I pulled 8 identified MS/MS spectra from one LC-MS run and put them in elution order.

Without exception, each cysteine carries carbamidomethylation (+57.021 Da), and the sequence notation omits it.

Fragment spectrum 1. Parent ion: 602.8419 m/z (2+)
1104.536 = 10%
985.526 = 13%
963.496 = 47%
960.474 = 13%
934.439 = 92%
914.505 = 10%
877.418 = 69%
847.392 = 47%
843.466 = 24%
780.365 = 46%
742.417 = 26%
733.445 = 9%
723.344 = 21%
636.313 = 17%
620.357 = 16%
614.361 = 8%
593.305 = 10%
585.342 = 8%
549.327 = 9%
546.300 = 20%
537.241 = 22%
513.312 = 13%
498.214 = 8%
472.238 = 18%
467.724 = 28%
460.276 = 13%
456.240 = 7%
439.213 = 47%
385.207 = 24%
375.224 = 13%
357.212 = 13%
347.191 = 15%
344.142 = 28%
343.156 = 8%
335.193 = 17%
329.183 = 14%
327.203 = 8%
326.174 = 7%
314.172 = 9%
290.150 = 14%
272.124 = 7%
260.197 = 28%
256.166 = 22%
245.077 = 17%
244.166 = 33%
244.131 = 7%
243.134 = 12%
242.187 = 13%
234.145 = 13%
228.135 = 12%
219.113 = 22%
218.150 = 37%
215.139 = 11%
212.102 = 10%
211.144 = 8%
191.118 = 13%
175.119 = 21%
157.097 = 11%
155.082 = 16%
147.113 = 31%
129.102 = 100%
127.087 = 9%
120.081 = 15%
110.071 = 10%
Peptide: LKDDLATITSK
Certainty: firm
Annotation: y1-H2O at 129.102, y1 at 147.113, y2 at 234.145, b2 at 242.187, y3 at 335.193, b3 at 357.212, b4 at 472.238, y10²⁺ at 546.300, y5 at 549.327, y6 at 620.357, y7 at 733.445, y9 at 963.496
Apparently also in the isolation window: VGIGPGSVCTTR/2 at m/z 602.31, with b2 at 157.097, y1 at 175.119, b4 at 327.203, y4 at 537.241, y5 at 636.313, y6 at 723.344, y7 at 780.365, y8 at 877.418, y9 at 934.439

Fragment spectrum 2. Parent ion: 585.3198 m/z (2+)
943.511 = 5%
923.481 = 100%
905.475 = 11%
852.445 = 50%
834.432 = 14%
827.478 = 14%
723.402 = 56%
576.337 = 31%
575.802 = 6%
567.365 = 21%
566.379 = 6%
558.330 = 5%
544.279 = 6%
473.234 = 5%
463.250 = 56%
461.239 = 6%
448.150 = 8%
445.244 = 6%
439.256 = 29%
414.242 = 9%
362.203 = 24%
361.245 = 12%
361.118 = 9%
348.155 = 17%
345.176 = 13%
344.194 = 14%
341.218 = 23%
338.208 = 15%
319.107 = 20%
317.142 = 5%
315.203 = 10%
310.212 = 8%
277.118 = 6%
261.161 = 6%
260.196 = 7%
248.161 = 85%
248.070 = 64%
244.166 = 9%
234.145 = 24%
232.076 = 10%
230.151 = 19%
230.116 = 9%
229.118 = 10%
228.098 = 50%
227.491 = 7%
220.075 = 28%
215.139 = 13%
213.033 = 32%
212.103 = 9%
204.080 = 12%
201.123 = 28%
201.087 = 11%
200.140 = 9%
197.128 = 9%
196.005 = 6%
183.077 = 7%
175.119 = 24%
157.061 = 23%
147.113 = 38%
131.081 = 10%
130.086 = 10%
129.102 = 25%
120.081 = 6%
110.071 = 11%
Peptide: DLNPNFKPPK
Certainty: good
Annotation: imm. F at 120.081, y1-H2O at 129.102, y1-NH3 at 130.086, y1 at 147.113, a2 at 201.123, b2 at 229.118, y2 at 244.166, y3 at 341.218, y7²⁺ at 414.242, y7 at 827.478

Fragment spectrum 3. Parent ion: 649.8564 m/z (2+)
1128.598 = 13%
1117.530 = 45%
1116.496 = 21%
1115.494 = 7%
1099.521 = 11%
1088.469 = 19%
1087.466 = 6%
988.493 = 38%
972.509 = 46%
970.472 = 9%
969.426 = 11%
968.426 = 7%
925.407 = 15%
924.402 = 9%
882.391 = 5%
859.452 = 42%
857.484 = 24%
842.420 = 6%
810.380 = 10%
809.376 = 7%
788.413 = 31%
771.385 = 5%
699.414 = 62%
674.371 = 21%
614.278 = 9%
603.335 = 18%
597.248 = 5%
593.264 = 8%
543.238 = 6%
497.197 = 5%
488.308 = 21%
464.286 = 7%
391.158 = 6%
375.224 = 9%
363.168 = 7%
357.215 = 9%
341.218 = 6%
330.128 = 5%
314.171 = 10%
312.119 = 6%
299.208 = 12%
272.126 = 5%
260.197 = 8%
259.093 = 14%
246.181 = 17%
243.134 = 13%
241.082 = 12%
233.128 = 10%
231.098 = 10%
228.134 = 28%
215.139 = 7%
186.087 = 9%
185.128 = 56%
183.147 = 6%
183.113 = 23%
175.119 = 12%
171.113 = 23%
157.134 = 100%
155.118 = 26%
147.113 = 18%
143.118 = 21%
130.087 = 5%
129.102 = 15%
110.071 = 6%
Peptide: VAGVDGTPASAVVR
Certainty: good
Annotation: a2 at 143.118, b2 at 171.113, y1 at 175.119, b3 at 228.134, internal GVD at 272.126, internal SAVV at 357.215, y7 at 699.414, y9 at 857.484, y10 at 972.509, y12 at 1128.598

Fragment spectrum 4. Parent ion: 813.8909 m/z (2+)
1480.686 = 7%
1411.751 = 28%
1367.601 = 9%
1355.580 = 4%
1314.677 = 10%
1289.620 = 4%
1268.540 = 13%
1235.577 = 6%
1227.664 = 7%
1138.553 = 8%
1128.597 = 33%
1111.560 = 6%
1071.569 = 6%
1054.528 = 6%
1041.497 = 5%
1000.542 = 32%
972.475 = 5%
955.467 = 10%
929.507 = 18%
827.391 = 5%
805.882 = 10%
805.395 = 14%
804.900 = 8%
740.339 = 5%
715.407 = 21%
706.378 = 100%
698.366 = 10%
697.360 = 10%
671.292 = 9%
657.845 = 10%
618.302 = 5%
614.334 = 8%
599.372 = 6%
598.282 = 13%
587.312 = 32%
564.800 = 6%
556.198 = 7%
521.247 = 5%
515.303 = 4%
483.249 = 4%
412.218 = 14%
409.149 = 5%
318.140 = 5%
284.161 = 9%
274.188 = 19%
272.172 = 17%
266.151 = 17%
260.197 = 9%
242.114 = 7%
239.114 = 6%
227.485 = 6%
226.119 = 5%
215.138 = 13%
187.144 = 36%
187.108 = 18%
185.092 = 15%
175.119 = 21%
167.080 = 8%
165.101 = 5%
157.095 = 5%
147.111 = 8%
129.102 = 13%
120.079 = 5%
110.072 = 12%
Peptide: FCTFVQEAESRPR
Certainty: good
Annotation: imm. F at 120.079, y1 at 175.119, y2 at 272.172, b3 at 409.149, y4 at 515.303, y6-NH3 at 698.366, y7-NH3 at 827.391, y8-NH3 at 955.467, y8 at 972.475, y9-NH3 at 1054.528, y9 at 1071.569, b11 at 1355.580

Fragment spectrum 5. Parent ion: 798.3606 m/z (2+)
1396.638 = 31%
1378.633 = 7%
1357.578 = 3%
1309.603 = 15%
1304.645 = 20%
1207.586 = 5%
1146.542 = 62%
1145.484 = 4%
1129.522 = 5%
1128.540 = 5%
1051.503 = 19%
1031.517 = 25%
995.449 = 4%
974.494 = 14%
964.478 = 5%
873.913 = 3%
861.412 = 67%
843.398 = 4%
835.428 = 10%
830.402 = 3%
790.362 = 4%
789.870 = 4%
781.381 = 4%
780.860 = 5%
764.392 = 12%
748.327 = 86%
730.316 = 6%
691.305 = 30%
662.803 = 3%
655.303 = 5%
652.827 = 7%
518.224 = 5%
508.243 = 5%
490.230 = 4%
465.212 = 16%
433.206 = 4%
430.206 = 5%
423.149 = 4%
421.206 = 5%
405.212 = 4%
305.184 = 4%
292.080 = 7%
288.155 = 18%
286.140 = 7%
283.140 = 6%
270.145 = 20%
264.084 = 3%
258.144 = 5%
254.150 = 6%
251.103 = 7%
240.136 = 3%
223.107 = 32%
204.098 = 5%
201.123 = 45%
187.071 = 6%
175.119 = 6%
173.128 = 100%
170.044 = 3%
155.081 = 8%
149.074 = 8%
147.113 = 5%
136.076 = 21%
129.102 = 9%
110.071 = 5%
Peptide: MCPGVSEAPELYSR
Certainty: good
Annotation: imm. Y at 136.076, y1 at 175.119, a2 at 264.084, b2 at 292.080, y12²⁺ at 652.827, y6 at 764.392, y7 at 835.428, y8 at 964.478, y9 at 1051.503, y11 at 1207.586, y12 at 1304.645

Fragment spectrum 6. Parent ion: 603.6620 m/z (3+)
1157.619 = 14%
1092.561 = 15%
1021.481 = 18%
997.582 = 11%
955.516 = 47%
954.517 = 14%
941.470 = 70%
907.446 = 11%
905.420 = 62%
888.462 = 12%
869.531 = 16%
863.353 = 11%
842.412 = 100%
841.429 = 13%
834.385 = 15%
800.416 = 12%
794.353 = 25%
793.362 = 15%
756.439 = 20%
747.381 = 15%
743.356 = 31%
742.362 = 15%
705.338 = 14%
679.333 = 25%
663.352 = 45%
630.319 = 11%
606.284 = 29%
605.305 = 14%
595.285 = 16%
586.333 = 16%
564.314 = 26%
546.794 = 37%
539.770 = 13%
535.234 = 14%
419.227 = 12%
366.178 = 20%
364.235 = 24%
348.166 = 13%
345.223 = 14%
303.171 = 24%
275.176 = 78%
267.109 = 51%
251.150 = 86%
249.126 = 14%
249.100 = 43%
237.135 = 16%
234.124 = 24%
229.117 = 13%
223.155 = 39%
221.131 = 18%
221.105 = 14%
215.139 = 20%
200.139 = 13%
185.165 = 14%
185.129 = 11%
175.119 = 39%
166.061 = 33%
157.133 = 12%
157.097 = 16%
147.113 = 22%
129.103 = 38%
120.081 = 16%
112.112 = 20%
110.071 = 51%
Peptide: GVLDVPACQIAVRPEGK
Certainty: good
Annotation: a2 at 129.103, y1 at 147.113, b2 at 157.097, y5 at 586.333, y12²⁺ at 663.352, y7 at 756.439, y8 at 869.531, y9 at 997.582, y10 at 1157.619
Apparently also in the isolation window: EHVYDLFER/2 at m/z 604.29, with y1 at 175.119, b2 at 267.109, b3 at 366.178, y4 at 564.314, y6 at 842.412, y7 at 941.470

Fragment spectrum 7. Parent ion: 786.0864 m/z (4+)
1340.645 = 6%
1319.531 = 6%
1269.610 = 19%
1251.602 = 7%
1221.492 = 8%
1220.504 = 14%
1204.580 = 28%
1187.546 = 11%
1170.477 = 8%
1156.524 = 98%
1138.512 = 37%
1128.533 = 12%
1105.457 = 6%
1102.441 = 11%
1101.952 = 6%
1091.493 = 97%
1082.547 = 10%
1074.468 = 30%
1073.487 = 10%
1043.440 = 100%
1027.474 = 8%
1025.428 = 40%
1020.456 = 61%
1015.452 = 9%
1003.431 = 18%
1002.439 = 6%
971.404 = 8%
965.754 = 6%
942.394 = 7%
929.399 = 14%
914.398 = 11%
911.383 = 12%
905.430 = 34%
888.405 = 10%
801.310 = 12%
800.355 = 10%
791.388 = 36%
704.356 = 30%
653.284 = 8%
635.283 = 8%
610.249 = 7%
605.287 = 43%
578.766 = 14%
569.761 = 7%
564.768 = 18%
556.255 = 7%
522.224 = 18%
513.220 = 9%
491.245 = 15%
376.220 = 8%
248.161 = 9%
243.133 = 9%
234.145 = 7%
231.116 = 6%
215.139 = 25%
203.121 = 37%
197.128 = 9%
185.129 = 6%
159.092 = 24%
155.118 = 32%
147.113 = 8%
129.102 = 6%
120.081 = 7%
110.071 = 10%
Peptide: VMWNTAVHSEFMHDHVDYGFQSCESK
Certainty: good
Annotation: imm. H at 110.071, imm. F at 120.081, y1-H2O at 129.102, y1 at 147.113, imm. W at 159.092, a2 at 203.121, b2 at 231.116, y2 at 234.145, b4-H2O at 513.220, b10-NH3²⁺ at 569.761, y5 at 610.249, y15-H2O²⁺ at 911.383, y8 at 942.394, y18²⁺ at 1101.952, y9 at 1105.457, b10-NH3 at 1138.512, y19²⁺ at 1170.477, y10 at 1220.504

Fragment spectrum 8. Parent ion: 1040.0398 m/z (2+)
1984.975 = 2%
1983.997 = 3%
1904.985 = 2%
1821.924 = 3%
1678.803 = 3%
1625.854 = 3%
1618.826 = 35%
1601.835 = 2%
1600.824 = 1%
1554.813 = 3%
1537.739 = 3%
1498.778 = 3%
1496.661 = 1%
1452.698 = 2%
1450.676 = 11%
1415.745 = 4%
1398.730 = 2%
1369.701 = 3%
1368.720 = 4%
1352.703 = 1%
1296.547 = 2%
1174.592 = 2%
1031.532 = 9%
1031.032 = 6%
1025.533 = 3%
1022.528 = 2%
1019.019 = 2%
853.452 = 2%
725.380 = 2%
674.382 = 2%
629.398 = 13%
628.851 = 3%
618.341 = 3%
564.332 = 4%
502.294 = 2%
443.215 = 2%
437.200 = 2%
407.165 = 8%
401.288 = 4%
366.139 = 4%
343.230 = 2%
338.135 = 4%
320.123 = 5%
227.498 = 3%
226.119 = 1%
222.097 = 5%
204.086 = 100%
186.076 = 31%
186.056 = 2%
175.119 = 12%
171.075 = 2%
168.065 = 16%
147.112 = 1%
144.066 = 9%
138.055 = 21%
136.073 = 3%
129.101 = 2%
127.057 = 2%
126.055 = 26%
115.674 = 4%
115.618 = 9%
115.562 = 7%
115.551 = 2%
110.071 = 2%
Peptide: SSYVASVEENRIDVEILR
Certainty: good
Annotation: imm. Y at 136.073, y1 at 175.119, b3-H2O at 320.123, b3 at 338.135, y3 at 401.288, b4 at 437.200, y9²⁺ at 564.332, y10²⁺ at 628.851, y5 at 629.398, prec-H2O²⁺ at 1031.032, prec-NH3²⁺ at 1031.532, y11-NH3 at 1368.720, b13 at 1450.676, y13-NH3 at 1554.813, y14-NH3 at 1625.854, b15 at 1678.803, b17 at 1904.985

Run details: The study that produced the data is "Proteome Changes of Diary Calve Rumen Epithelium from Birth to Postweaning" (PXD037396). Source organism: Bos taurus. Sample details: strain: Holstein; material: rumen epithelium. The peptides come from proteins digested with trypsin. Data were collected with HCD fragmentation on Q Exactive HF.